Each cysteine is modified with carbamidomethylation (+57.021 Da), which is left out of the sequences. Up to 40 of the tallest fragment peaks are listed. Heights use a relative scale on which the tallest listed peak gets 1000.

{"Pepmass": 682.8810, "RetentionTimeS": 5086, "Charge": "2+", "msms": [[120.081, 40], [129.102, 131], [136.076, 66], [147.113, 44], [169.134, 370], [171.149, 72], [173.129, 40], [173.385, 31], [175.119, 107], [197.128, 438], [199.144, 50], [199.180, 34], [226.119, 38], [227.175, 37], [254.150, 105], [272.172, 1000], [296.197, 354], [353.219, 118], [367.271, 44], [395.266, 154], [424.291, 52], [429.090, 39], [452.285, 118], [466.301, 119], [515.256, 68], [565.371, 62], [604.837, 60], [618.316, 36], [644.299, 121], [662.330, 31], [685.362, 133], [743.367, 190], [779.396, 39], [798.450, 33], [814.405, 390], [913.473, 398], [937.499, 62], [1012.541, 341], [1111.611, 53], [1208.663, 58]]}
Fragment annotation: 175.119 = y1 | 272.172 = y2 | 515.256 = y4 | 644.299 = y5 | 743.367 = y6 | 814.405 = y7 | 913.473 = y8 | 1012.541 = y9 | 1111.611 = y10 | 1208.663 = y11 | 604.837 = y11^2+ | 254.150 = b3 | 353.219 = b4 | 452.285 = b5 | 129.102 = a2 | 424.291 = a5 | 169.134 = VP-CO internal | 171.149 = VV-CO internal | 197.128 = VP internal | 199.144 = VV internal | 296.197 = VPV internal | 395.266 = VPVV internal | 466.301 = PVVVA internal | 565.371 = PVVVAV internal
Putative peptide: GVPVVVAVEQDPR
Est. probability: 99%
Modified residues: none | Calculated mass: 1363.7460 Da | Precursor error: +1.1 ppm | Cleavages seen: 10 of 12

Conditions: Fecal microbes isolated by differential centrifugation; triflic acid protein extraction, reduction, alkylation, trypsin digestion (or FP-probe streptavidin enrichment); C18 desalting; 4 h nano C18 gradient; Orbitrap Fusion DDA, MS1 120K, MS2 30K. Conditions of this sample: organism: human gut microbiota; material: fecal microbes (stool). Proteins were proteolysed with trypsin. The measurements used Orbitrap Fusion as the mass spectrometer and HCD for fragmentation.